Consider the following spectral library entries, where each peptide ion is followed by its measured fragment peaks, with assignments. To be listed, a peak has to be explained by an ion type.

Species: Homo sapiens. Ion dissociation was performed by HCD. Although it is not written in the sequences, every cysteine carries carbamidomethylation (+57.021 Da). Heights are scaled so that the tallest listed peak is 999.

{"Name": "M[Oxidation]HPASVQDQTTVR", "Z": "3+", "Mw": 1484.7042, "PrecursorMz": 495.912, "peak_list": [[110.072, 16, "immonium H"], [158.094, 23, "y1-NH3+"], [175.120, 269, "y1+"], [221.105, 288, "b2-CH4SO+"], [228.135, 27, "internal-VQ"], [244.094, 189, "internal-QD"], [256.130, 31, "internal-PAS"], [257.109, 40, "a2+"], [257.160, 33, "y2-NH3+"], [267.095, 22, "b2-H2O+"], [270.619, 29, "b5++"], [274.189, 105, "y2+"], [285.103, 576, "b2+"], [293.670, 93, "y5-H2O++"], [311.149, 39, "b6-H2O++"], [375.238, 346, "y3+"], [415.213, 193, "y7-H2O++"], [424.220, 31, "y7++"], [425.199, 29, "a4+"], [441.697, 25, "b8++"], [453.196, 165, "b4+"], [476.228, 48, "b5-CH4SO+"], [476.286, 867, "y4+"], [522.218, 594, "b5-H2O+"], [540.227, 669, "b5+"], [575.299, 27, "b6-CH4SO+"], [586.334, 122, "y5-H2O+"], [587.319, 278, "y5-NH3+"], [604.346, 466, "y5+"], [611.305, 38, "a6+"], [621.285, 559, "b6-H2O+"], [639.294, 260, "b6+"], [701.366, 191, "y6-H2O+"], [702.352, 100, "y6-NH3+"], [719.372, 999, "y6+"], [767.354, 135, "b7+"], [829.419, 61, "y7-H2O+"], [830.411, 228, "y7-NH3+"], [847.437, 221, "y7+"], [882.382, 48, "b8+"]]}
Probability correct: 0.99

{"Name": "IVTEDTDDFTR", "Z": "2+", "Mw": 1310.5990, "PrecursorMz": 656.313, "peak_list": [[175.121, 31, "y1+"], [185.166, 542, "a2+"], [201.125, 13, "internal-VT"], [203.104, 115, "internal-TE-CO"], [213.088, 24, "internal-TE-H2O"], [213.161, 245, "b2+"], [231.099, 90, "internal-TE"], [314.210, 32, "b3+"], [346.128, 29, "internal-TED"], [423.237, 176, "y3+"], [538.268, 180, "y4+"], [541.226, 19, "y9-H2O++"], [590.767, 37, "y10-H2O++"], [647.309, 88, "prec-H2O++"], [653.292, 103, "y5+"], [754.341, 347, "y6+"], [851.365, 27, "y7-H2O+"], [869.368, 480, "y7+"], [998.411, 214, "y8+"], [1081.453, 31, "y9-H2O+"], [1099.461, 999, "y9+"], [1198.532, 70, "y10+"], [1199.539, 90, "y10+ M+1"]]}
Probability correct: 0.99

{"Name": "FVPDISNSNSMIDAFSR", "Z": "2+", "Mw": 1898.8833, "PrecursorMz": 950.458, "peak_list": [[120.082, 106, "immonium F"], [175.121, 35, "y1+"], [185.094, 37, "internal-PD-CO"], [201.125, 22, "internal-IS"], [213.089, 425, "internal-PD"], [219.151, 219, "a2+"], [247.146, 88, "b2+"], [262.153, 102, "y2+"], [326.173, 245, "internal-PDI"], [409.223, 107, "y3+"], [413.206, 99, "internal-PDIS"], [480.260, 253, "y4+"], [527.251, 50, "internal-PDISN"], [544.315, 23, "a5+"], [572.312, 26, "b5+"], [595.289, 228, "y5+"], [614.280, 30, "internal-PDISNS"], [708.374, 132, "y6+"], [712.838, 20, "y13-NH3++"], [721.349, 23, "y13++"], [818.381, 149, "y15-H2O++"], [818.876, 218, "y15-NH3++"], [827.387, 999, "y15++"], [839.414, 113, "y7+"], [876.928, 26, "y16++"], [926.447, 185, "y8+"], [1023.460, 28, "y9-NH3+"], [1040.488, 191, "y9+"], [1109.506, 10, "y10-H2O+"], [1127.523, 225, "y10+"], [1224.548, 29, "y11-NH3+"], [1241.569, 226, "y11+"], [1310.597, 30, "y12-H2O+"], [1311.578, 71, "y12-NH3+"], [1328.601, 525, "y12+"], [1441.687, 94, "y13+"], [1556.724, 55, "y14+"], [1636.737, 12, "y15-NH3+"], [1653.771, 171, "y15+"]]}
Probability correct: 0.99

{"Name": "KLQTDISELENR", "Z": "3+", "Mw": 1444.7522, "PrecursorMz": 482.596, "peak_list": [[112.089, 17, "immonium R-NH3"], [158.094, 46, "y1-NH3+"], [175.120, 172, "y1+"], [183.114, 19, "internal-IS-H2O"], [189.089, 128, "internal-TD-CO"], [199.073, 129, "internal-TD-H2O"], [201.125, 43, "internal-IS"], [212.105, 31, "internal-QT-H2O"], [214.193, 15, "a2+"], [215.141, 53, "internal-EL-CO"], [217.084, 204, "internal-TD"], [224.178, 23, "b2-H2O+"], [225.125, 48, "internal-EL-H2O"], [230.116, 25, "internal-QT"], [242.152, 50, "internal-LQ"], [242.188, 47, "b2+"], [243.135, 37, "internal-EL"], [266.150, 59, "y4++"], [272.137, 194, "y2-NH3+"], [289.164, 700, "y2+"], [312.157, 19, "internal-TDI-H2O"], [327.133, 48, "internal-QTD-H2O"], [330.168, 36, "internal-TDI"], [345.143, 55, "internal-QTD"], [352.237, 56, "b3-H2O+"], [353.220, 34, "b3-NH3+"], [365.182, 17, "y6-H2O++"], [370.247, 78, "b3+"], [384.719, 26, "b7-H2O++"], [385.211, 19, "b7-NH3++"], [393.725, 22, "b7++"], [400.197, 160, "y3-H2O+"], [401.180, 102, "y3-NH3+"], [418.208, 693, "y3+"], [453.286, 56, "b4-H2O+"], [471.298, 33, "b4+"], [513.284, 18, "y4-H2O+"], [514.268, 66, "y4-NH3+"], [531.293, 999, "y4+"], [568.314, 101, "b5-H2O+"], [586.324, 613, "b5+"], [642.325, 183, "y5-H2O+"], [660.336, 337, "y5+"], [671.412, 39, "a6+"], [699.409, 241, "b6+"], [729.359, 57, "y6-H2O+"], [747.369, 318, "y6+"], [768.431, 67, "b7-H2O+"], [786.443, 47, "b7+"], [915.485, 96, "b8+"]]}
Probability correct: 0.99

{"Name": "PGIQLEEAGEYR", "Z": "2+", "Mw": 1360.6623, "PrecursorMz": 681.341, "peak_list": [[127.086, 59, "a2+"], [136.076, 43, "immonium Y"], [143.118, 66, "internal-GI-CO"], [155.082, 698, "b2+"], [171.113, 63, "internal-GI"], [175.119, 187, "y1+"], [240.173, 61, "a3+"], [242.151, 101, "internal-IQ"], [268.165, 434, "b3+"], [299.171, 45, "internal-GIQ"], [338.182, 484, "y2+"], [368.231, 70, "a4+"], [379.200, 79, "b4-NH3+"], [396.222, 367, "b4+"], [481.313, 198, "a5+"], [509.307, 108, "b5+"], [524.245, 233, "y4+"], [538.751, 75, "y9-H2O++"], [595.282, 471, "y5+"], [672.824, 76, "prec-NH3++"], [724.322, 443, "y6+"], [853.366, 876, "y7+"], [966.451, 999, "y8+"], [1024.493, 66, "b10+"], [1076.500, 71, "y9-H2O+"], [1077.486, 232, "y9-NH3+"], [1094.510, 585, "y9+"], [1207.583, 100, "y10+"]]}
Probability correct: 0.99